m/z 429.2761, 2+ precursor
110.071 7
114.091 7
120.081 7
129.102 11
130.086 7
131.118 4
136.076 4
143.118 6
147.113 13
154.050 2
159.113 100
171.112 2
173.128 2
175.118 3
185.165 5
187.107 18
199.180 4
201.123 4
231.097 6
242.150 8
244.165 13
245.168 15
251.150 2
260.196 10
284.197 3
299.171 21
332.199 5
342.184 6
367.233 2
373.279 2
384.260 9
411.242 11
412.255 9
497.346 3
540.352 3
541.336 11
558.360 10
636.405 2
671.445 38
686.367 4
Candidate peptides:
* SVLQGLLK, probability 98%
Elemental formula: C39H72N10O11
Monoisotopic mass: 856.5382 Da
Matched intensity: 68%
Cleavages seen: 5 of 7
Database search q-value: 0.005
Observed mass: 856.538 Da
Order not fixed by the main ion series: S1-V2, Q4-G5
Peak labels:
129.102  y(1)-H2O
130.086  y(1)-NH3
143.118  GL-CO internal
147.113  y(1)
159.113  a(2)
171.112  GL internal
187.107  b(2)
242.150  LQ internal
260.196  y(2)
284.197  GLL internal
299.171  LQG internal
373.279  y(3)
412.255  LQGL internal
541.336  y(5)-NH3
558.360  y(5)
671.445  y(6)

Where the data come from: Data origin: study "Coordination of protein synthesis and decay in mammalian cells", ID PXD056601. The material is from Mus musculus. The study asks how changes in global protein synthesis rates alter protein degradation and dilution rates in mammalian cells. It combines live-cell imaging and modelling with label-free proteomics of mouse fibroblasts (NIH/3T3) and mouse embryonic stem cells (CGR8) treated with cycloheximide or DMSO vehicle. The proteins were cleaved with trypsin. Mass spectrometer: Orbitrap Exploris 480. Fragmentation method: HCD.